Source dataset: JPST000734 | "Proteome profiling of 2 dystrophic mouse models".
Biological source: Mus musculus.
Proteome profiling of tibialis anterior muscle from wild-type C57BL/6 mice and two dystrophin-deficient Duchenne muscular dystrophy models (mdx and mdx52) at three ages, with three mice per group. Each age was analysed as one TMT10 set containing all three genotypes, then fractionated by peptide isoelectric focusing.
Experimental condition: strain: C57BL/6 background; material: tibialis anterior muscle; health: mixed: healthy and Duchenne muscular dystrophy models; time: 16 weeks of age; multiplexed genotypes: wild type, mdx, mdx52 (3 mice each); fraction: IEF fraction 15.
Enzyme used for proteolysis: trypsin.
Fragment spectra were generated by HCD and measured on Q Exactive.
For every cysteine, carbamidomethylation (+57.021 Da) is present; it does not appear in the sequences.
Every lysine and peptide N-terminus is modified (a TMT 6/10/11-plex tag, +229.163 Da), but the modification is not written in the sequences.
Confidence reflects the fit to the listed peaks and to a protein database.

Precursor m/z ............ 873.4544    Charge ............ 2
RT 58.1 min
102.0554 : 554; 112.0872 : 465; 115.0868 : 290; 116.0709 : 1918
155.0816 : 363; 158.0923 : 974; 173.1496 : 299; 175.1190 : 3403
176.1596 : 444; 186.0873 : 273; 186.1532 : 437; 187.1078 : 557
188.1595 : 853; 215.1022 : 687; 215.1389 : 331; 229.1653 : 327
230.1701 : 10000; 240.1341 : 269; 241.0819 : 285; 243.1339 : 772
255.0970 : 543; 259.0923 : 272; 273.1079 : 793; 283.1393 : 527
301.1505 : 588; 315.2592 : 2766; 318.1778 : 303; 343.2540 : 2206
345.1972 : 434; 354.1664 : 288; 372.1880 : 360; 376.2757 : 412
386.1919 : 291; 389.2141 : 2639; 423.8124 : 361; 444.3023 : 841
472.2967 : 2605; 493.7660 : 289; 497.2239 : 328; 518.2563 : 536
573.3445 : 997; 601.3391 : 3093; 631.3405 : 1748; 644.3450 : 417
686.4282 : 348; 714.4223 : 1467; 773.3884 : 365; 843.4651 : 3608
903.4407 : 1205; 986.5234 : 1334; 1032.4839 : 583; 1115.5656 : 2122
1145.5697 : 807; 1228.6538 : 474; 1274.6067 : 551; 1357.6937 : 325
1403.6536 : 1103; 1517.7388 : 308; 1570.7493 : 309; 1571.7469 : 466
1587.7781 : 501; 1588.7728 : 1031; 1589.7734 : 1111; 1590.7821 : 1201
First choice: IEELEE[+14.0157]EIEAE[+14.0157]R - tentative; else IEELEE[+14.0157]ELEAE[+14.0157]R - tentative
Precursor neutral mass: 1744.894 Da
Peak assignments under the best match: 102.06 (imm. E); 112.09 (imm. R-NH3); 158.09 (y1-NH3); 175.12 (y1); 187.11 (internal AE[+14.0157]-CO); 215.10 (internal AE[+14.0157]); 215.14 (internal EL-CO); 230.17 (whole tag); 241.08 (internal EE-H2O); 243.13 (internal EL); 255.10 (internal EE[+14.0157]-H2O); 259.09 (internal EE); 273.11 (internal EE[+14.0157]); 301.15 (y2-NH3); 315.26 (a1); 318.18 (y2); 343.25 (b1); 372.19 (y3-NH3); 386.19 (internal LEE[+14.0157]); 389.21 (y3); 444.30 (a2); 472.30 (b2); 518.26 (y4); 573.34 (a3); 601.34 (b3); 631.34 (y5); 686.43 (a4); 714.42 (b4); 843.47 (b5); 903.44 (y7); 986.52 (b6); 1032.48 (y8); 1115.57 (b7); 1145.57 (y9); 1228.65 (b8); 1274.61 (y10); 1357.69 (b9); 1403.65 (y11)